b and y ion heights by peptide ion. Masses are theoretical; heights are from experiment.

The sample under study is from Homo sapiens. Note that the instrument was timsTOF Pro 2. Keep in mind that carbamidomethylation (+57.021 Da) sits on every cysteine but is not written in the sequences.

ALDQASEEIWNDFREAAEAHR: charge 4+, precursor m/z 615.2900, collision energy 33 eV
<peaks>
658.3105 / 1000 [y11^2]
751.3502 / 875 [y12^2]
980.4508 / 636 [y16^2]
543.7756 / 507 [y9^2]
428.2140 / 402 [b4]
807.8922 / 378 [y13^2]
936.9348 / 378 [y15^2]
383.2150 / 354 [y3]
583.2947 / 325 [y5]
499.2511 / 297 [b5]
586.2831 / 268 [b6]
783.3744 / 254 [y7]
1015.9694 / 230 [y17^2]
601.2891 / 215 [y10^2]
872.4135 / 167 [y14^2]
844.3683 / 134 [b8]
715.3257 / 124 [b7]
</peaks>

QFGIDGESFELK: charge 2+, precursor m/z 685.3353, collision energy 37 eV
<peaks>
924.4309 / 1000 [y8]
333.1557 / 836 [b3]
389.2395 / 836 [y3]
623.3399 / 698 [y5]
260.1969 / 642 [y2]
809.4039 / 629 [y7]
276.1343 / 604 [b2]
536.3079 / 522 [y4]
752.3825 / 421 [y6]
1037.5150 / 390 [y9]
446.2398 / 352 [b4]
1094.5364 / 333 [y10]
561.2667 / 327 [b5]
1241.6049 / 113 [y11]
</peaks>

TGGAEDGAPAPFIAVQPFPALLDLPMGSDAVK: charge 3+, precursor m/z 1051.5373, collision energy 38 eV
<peaks>
804.3920 / 1000 [y8]
835.9448 / 879 [y16^2]
713.8842 / 846 [y14^2]
827.3530 / 846 [b10]
899.9741 / 791 [y17^2]
416.1776 / 780 [b5]
1247.6743 / 769 [y24^2]
531.2045 / 572 [b6]
1255.5953 / 527 [b14]
1354.6638 / 495 [b15]
1163.6294 / 462 [y22^2]
1311.7036 / 440 [y26^2]
1283.1929 / 396 [y25^2]
659.2631 / 253 [b8]
1184.5582 / 242 [b13]
1482.7223 / 121 [b16]
</peaks>

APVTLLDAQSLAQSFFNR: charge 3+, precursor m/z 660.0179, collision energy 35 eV
<peaks>
798.3893 / 1000 [y6]
710.4083 / 764 [b7]
670.3307 / 521 [y5]
583.2987 / 321 [y4]
482.2973 / 302 [b5]
436.2303 / 299 [y3]
289.1619 / 236 [y2]
595.3813 / 225 [b6]
268.1656 / 207 [b3]
369.2133 / 188 [b4]
805.4203 / 181 [y14^2]
909.5040 / 173 [b9]
982.5105 / 162 [y8]
869.4265 / 159 [y7]
996.5360 / 144 [b10]
1069.5425 / 144 [y9]
781.4454 / 140 [b8]
1180.6572 / 114 [b12]
</peaks>

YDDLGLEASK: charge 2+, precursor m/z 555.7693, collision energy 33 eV
<peaks>
394.1245 / 1000 [b3]
832.4411 / 914 [y8]
604.3301 / 733 [y6]
434.2245 / 604 [y4]
717.4141 / 422 [y7]
677.3141 / 388 [b6]
947.4680 / 354 [y9]
</peaks>

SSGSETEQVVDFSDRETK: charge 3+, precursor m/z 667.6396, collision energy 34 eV
<peaks>
913.9238 / 1000 [y16^2]
841.8970 / 902 [y14^2]
777.3757 / 752 [y13^2]
441.7194 / 466 [y7^2]
533.3042 / 459 [y4]
957.4398 / 451 [y17^2]
1096.5270 / 444 [y9]
598.3013 / 428 [y10^2]
997.4585 / 331 [y8]
1195.5953 / 75 [y10]
882.4316 / 68 [y7]
</peaks>

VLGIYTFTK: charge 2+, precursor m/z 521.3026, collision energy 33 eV
<peaks>
829.4454 / 1000 [y7]
248.1605 / 753 [y2]
496.2766 / 659 [y4]
659.3399 / 456 [y5]
772.4240 / 335 [y6]
942.5295 / 324 [y8]
395.2289 / 225 [y3]
270.1812 / 198 [b3]
</peaks>